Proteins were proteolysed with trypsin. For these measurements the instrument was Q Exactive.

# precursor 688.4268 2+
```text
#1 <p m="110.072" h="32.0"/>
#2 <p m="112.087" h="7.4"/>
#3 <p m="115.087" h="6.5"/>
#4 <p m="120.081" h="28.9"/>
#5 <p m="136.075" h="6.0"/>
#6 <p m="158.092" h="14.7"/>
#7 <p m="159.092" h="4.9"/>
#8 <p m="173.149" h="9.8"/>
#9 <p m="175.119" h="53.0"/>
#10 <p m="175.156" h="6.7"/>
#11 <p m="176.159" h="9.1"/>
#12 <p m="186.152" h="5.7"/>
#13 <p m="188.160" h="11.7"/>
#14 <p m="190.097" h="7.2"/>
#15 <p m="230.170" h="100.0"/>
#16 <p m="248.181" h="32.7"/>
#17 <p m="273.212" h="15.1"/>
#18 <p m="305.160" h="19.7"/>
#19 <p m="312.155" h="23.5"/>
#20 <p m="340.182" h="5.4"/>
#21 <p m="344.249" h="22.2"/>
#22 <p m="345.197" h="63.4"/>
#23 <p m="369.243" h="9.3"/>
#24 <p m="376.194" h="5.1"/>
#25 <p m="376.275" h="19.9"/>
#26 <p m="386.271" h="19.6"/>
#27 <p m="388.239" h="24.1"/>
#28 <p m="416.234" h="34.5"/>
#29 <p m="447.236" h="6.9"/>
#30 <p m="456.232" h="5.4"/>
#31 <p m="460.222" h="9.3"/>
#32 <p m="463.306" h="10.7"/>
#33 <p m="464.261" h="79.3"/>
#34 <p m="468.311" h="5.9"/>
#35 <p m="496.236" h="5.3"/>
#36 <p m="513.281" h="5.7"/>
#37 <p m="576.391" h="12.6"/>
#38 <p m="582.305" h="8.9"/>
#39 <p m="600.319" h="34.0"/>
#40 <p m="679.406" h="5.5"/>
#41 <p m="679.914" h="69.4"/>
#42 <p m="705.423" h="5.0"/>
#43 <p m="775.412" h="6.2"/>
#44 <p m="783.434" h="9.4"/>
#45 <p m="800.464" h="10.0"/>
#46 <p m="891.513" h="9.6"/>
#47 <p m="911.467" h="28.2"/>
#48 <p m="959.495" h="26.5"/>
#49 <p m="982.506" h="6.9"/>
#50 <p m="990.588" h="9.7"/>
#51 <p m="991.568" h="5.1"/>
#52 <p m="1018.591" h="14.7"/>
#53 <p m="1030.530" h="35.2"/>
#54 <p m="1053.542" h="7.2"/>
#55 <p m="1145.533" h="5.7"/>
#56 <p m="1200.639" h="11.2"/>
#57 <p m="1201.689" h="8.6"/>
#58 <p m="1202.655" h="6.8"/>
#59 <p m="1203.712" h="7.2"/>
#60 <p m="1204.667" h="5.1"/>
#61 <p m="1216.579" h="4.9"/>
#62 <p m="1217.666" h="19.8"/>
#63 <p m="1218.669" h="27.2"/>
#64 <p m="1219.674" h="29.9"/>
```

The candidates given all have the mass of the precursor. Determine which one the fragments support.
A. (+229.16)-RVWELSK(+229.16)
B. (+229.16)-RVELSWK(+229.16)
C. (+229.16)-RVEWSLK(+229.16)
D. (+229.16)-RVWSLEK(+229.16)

Which one? A, (+229.16)-RVWELSK(+229.16).

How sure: 0.99
Interpreted peaks: 376.275 is y1, 463.306 is y2, 576.391 is y3, 705.423 is y4, 891.513 is y5, 990.588 is y6, 386.271 is b1, 800.464 is b4, 468.311 is b2-NH3, 783.434 is b4-NH3, 679.914 is precursor-NH3 2+, 112.087 is imm. R-NH3, 159.092 is imm. W, 230.170 is whole tag
Probable second peptide in the scan: (+229.16)-DAPSPVDAAFR/2 at m/z 687.86, with 175.119 is y1, 416.234 is b2, 464.261 is y4, 600.319 is b4, 775.412 is y7, 911.467 is b7, 959.495 is y9, 982.506 is b8, 1030.530 is y10, 1053.542 is b9